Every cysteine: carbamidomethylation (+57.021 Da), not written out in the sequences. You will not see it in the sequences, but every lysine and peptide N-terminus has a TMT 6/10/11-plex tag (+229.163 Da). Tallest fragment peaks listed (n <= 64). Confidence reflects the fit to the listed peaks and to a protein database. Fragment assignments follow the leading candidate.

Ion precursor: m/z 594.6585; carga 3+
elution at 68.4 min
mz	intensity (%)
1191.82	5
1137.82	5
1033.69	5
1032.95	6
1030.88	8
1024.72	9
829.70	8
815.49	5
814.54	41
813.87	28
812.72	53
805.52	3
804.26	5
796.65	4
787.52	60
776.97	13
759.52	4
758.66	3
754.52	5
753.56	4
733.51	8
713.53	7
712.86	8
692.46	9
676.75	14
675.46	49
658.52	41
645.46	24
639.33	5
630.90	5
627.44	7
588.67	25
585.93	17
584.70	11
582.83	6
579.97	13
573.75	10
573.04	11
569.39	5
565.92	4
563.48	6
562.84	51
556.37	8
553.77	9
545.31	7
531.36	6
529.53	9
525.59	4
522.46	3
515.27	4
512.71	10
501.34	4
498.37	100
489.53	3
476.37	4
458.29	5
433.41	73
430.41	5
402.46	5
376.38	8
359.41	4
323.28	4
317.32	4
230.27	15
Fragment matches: none
Rank 1: none found
Precursor neutral mass: 1780.954 Da

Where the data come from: The sample under study is from Mus musculus. Cross-sectional aging study of hearts from genetically diverse Diversity Outbred mice at 6, 12 and 18 months of age, combining transcriptome and TMT proteome data to find age-related changes and genetic loci modulating them. Ten mice of mixed age and sex were labelled per TMT 10-plex batch, and each batch was fractionated. Experimental condition: strain: Diversity Outbred; material: heart; mixed in run: 10 mice of ages 6, 12 and 18 months, both sexes. The proteins underwent trypsin digestion. Tandem mass spectra were obtained on Orbitrap Fusion by means of CID fragmentation. Fragment tolerance: 0.5 m/z.